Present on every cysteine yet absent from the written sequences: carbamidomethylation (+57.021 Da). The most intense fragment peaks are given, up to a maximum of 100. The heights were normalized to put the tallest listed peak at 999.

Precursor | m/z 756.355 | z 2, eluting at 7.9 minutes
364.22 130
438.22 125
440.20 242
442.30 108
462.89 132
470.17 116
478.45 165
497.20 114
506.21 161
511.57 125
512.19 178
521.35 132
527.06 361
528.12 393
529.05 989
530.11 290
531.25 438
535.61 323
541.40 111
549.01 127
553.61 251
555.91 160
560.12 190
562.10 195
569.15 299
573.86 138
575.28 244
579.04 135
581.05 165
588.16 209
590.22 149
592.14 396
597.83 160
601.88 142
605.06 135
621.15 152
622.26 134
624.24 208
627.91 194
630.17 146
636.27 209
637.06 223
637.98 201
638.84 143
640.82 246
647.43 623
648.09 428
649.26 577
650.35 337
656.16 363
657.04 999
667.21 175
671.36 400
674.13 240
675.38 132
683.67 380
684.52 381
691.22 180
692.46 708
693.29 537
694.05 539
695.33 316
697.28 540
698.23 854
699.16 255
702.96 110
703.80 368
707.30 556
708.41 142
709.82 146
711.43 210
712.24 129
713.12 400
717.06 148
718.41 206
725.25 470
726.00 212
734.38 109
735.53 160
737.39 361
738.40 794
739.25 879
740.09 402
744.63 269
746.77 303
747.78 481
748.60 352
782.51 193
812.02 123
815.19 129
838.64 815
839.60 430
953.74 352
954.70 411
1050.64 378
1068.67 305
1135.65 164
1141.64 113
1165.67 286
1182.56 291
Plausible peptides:
- VTENDDGSYKVER: 99%
Theoretical neutral mass: 1510.6900 Da | Explained intensity: 6%
Fragment assignments: 531.25: y_4, 1068.67: y_9, 1182.56: y_10, 674.13: b_6, 656.16: y_11++ or b_6-H2O

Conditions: Organism of origin: Leishmania infantum. Sample conditions: material: promastigote cells; genotype: 3xmyc-mCherry::CUL1 tagged; treatment: anti-myc pull-down, bait CUL1; extract: anti-myc immunoprecipitate, on-bead tryptic digest. Proteolysis: trypsin. Spectra from LTQ Orbitrap Velos, fragmentation method CID. MS2 resolution: low (0.5 m/z tolerance).